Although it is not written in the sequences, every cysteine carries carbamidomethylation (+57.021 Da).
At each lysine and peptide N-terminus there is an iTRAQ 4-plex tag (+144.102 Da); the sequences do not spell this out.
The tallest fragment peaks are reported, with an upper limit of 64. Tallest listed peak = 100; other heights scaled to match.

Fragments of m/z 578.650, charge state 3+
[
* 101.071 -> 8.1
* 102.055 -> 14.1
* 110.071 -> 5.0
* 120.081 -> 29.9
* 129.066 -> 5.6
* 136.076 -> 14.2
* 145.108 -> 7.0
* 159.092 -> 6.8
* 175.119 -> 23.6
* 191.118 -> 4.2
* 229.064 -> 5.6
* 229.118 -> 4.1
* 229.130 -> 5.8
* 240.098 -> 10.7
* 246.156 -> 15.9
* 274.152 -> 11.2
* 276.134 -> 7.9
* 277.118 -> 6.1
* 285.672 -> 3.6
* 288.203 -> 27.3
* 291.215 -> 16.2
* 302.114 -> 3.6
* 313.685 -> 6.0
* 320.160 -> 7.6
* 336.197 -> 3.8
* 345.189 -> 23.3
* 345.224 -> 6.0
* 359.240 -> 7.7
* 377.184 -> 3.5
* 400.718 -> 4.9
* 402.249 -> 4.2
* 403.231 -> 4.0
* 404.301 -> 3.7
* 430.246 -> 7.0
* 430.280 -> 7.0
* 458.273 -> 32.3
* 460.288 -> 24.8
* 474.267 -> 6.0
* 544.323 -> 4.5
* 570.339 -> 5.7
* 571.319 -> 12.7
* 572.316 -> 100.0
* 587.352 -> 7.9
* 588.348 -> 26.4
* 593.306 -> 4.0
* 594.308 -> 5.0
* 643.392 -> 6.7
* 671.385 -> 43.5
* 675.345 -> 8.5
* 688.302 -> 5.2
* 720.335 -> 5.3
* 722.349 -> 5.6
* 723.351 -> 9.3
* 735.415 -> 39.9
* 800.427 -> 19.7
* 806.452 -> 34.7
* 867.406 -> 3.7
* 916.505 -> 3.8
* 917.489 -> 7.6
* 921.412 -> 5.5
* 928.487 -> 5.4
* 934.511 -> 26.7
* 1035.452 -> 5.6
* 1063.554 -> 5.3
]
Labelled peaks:
y1 +R 175.119
y2 +A 246.156
y3 +I 359.240
y4 +T 460.288
y5 +Q 588.348
y6 +F 735.415
y7 +A 806.452
y8 +Q 934.511
y9 +E 1063.554
b1 +E 274.152
b2 +A 345.189
b3 +I 458.273
b4 +N 572.316
b5 +V 671.385
b6 +E 800.427
b7 +Q 928.487
y2-NH3 229.130
y5-H2O 570.339
y5-NH3 571.319
y5-H2O 2+ 285.672
y8-H2O 916.505
y8-NH3 917.489
a3 430.280
a4 544.323
a5 643.392
int. VE 229.118
int. FQ 276.134
int. FQT 377.184
Imm-Q 101.071
Imm-E 102.055
Imm-F 120.081
tag ion 145.108
Putative peptide: EAINVEQAFQTIAR
P(correct): 0.99
Modified residues: only the fixed ones
Elemental formula: C73[13C]3H124N21[15N]O24
Intensity explained: 72%
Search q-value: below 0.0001
Observed mass: 1732.928 Da
Order taken from the database: none

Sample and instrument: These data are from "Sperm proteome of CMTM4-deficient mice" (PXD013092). Material from Mus musculus was analysed. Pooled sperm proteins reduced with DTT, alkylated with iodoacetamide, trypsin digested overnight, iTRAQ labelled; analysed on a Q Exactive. The digestion used trypsin. Measurements were performed with Q Exactive as the instrument.